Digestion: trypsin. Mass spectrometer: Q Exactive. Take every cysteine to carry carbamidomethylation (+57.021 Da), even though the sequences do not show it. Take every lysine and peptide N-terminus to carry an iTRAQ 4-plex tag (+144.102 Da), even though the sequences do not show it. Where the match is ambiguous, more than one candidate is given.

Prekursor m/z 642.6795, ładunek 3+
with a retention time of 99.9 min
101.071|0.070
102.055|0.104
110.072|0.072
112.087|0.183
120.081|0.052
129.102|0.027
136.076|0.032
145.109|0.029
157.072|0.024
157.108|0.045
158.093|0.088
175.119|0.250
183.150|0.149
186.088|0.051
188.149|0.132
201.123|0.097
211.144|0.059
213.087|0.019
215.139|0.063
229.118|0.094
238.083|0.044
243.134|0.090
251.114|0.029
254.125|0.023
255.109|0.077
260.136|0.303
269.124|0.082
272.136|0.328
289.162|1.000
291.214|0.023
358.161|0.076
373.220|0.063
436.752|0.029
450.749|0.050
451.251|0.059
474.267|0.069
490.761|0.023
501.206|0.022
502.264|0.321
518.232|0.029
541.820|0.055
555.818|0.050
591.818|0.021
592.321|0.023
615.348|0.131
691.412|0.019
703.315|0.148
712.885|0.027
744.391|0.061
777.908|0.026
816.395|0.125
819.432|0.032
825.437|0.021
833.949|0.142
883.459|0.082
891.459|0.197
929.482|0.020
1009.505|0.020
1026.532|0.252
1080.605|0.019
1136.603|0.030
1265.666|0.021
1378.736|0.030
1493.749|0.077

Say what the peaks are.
{"101.071": "Imm-Q", "102.055": "Imm-E", "112.087": "Imm-R-17", "145.109": "tag ion", "157.108": "y1-18", "158.093": "y1-17", "175.119": "y1", "183.150": "internal PI-28", "186.088": "internal GQ", "211.144": "internal PI", "215.139": "internal LE-28", "243.134": "internal LE", "260.136": "b1", "272.136": "y2-17", "289.162": "y2", "373.220": "b2", "450.749": "b6^2+", "474.267": "a3", "490.761": "b7-17^2+", "501.206": "y4-17", "502.264": "b3", "518.232": "y4", "555.818": "b8^2+", "591.818": "y10^2+", "592.321": "y10^2+ isotope", "615.348": "b4", "703.315": "y6", "712.885": "y12^2+", "744.391": "b5", "816.395": "y7", "819.432": "b13^2+", "825.437": "y14-17^2+", "833.949": "y14^2+", "883.459": "b6-17", "929.482": "y8", "1009.505": "y9-17", "1026.532": "y9"}

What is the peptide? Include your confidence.
- DLEIERPILGQNDNR | 99%

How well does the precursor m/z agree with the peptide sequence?
The calculated m/z is 642.6769, so the error is +4.1 ppm.

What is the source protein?
Protein NDRG3 (Ndrg3, Q9QYF9), residues 234 to 248.